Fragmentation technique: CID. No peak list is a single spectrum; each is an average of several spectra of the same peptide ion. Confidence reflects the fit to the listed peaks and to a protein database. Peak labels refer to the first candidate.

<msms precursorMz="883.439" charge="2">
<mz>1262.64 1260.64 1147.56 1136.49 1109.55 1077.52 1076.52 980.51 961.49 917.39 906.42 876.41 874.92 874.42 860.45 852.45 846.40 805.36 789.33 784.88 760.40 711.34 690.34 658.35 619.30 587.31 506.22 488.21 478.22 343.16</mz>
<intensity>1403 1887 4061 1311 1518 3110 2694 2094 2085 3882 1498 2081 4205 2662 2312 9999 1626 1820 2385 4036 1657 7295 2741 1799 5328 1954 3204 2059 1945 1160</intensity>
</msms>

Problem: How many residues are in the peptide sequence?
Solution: It has 17 residues.

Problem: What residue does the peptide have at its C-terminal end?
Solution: Arginine, written R.

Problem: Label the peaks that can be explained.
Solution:
  587.31 y5
  658.35 y6 +A
  860.45 y8 +TT
  961.49 y9 +T
  1076.52 y10 +D
  1147.56 y11 +A
  1260.64 y12 +I
  343.16 b4
  506.22 b5 +Y
  619.30 b6 +I
  690.34 b7 +A
  805.36 b8 +D
  906.42 b9 +T
  488.21 b5-H2O
  478.22 a5
  874.42 p-H2O++
  874.92 p-NH3++
  1077.52 y10 M+1

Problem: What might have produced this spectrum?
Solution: APSSYIADTTTANAQVR
Confidence: 0.99

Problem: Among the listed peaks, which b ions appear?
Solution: b4, b5, b6, b7, b8 and b9.

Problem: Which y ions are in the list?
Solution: y5, y6, y8, y9, y10, y11 and y12.

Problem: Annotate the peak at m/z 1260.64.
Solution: The peak at m/z 1260.64 is the ion y12, which here means the last 12 residues (IADTTTANAQVR), charge 1+.